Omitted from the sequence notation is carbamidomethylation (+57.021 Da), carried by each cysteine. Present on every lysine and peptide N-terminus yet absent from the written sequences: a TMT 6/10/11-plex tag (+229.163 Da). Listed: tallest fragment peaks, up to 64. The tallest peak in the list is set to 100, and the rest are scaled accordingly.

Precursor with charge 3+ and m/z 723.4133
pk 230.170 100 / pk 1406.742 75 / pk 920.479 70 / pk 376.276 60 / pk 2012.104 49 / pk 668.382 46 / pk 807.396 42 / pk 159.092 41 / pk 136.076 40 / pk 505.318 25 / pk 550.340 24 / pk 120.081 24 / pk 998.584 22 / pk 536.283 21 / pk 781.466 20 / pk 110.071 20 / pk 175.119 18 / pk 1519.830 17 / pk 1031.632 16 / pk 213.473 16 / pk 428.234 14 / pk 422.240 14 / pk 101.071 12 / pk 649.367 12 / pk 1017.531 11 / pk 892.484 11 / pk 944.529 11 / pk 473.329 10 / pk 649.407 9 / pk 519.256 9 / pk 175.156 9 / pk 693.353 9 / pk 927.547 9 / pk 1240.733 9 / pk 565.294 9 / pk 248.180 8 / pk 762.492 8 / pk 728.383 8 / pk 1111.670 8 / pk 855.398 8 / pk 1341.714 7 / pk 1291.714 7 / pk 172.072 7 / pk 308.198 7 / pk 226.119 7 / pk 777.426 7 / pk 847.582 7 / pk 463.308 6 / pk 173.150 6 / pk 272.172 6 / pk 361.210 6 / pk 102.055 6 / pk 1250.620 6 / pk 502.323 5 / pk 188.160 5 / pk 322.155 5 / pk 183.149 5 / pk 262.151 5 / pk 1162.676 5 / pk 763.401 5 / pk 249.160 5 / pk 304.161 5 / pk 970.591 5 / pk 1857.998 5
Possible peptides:
1. MLKAEMEDLVSSK 99%
Mods: only the fixed ones | Monoisotopic mass: 2167.2201 Da | Mass error: -0.9 ppm | Matched intensity: 31% | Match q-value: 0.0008 | Protein's organism: Homo sapiens
Marked peaks: 376.276 y1 +K; 463.308 y2 +S; 550.340 y3 +S; 649.407 y4 +V; 762.492 y5 +L; 361.210 b1 +M; 1031.632 b5; 1162.676 b6 +M; 1291.714 b7 +E; 1406.742 b8 +D; 1519.830 b9 +L; 102.055 E immonium; 230.170 whole tag

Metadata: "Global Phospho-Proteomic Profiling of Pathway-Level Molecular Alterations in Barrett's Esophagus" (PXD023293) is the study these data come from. The sample is from Homo sapiens. Recorded for this sample: material: esophageal biopsy; multiplexed: Barrett's esophagus, paired adjacent normal and non-Barrett's control biopsies. The digestion used trypsin. Run on Q Exactive HF-X. The peak lists were processed by MaxQuant, which moves fragments of known charge to their 1+ m/z.